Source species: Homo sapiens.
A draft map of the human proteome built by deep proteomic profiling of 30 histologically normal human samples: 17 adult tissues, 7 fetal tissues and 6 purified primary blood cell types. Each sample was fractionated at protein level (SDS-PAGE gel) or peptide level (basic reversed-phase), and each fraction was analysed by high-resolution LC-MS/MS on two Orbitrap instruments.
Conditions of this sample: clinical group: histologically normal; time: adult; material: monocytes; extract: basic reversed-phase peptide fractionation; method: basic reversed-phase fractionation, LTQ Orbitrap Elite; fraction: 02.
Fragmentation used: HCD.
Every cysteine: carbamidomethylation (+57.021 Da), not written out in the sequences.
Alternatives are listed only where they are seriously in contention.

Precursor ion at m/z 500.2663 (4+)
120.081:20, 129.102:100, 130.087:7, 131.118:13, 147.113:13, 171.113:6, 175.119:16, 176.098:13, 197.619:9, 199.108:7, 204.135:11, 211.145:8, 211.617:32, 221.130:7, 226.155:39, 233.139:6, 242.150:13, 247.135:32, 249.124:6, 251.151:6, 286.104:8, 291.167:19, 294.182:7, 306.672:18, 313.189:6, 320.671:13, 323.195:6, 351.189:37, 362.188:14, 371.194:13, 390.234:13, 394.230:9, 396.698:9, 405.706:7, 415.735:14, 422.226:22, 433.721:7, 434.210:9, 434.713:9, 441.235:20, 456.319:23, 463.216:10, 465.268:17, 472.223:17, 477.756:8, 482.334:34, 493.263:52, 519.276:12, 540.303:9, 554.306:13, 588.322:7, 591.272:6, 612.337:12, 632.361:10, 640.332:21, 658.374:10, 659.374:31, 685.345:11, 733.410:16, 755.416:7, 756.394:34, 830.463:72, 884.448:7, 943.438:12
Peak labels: 147.11 (y1); 204.14 (y2); 291.17 (y3); 390.23 (y4); 519.28 (y5); 632.36 (y6); 733.41 (y7); 830.46 (y8); 415.74 (y8 2+); 351.19 (b3); 176.10 (b3 2+); 422.23 (b4); 211.62 (b4 2+); 493.26 (b5); 247.14 (b5 2+); 640.33 (b6); 320.67 (b6 2+); 371.19 (b7 2+); 943.44 (b9); 472.22 (b9 2+); 129.10 (y1-H2O); 130.09 (y1-NH3); 884.45 (y17-NH3 2+); 362.19 (b7-H2O 2+); 405.71 (b8-H2O 2+); 463.22 (b9-H2O 2+); 323.20 (a3); 394.23 (a4); 465.27 (a5); 612.34 (a6); 171.11 (internal PT-CO); 199.11 (internal PT); 221.13 (internal FT-CO); 226.16 (internal PK); 249.12 (internal FT); 441.24 (internal PTIE); 540.30 (internal PTIEV); 120.08 (imm F)
Top candidate: RGHAAFTSDPKPTIEVSGK (0.99)
Modifications: none
Molecular formula: C87H140N26O28
Theoretical neutral mass: 1997.0330 Da
Precursor mass error: +1.5 ppm
Matched intensity: 70%
Cleavages seen: 14 of 18
Protein: Glutathione reductase, mitochondrial (GSR, P00390)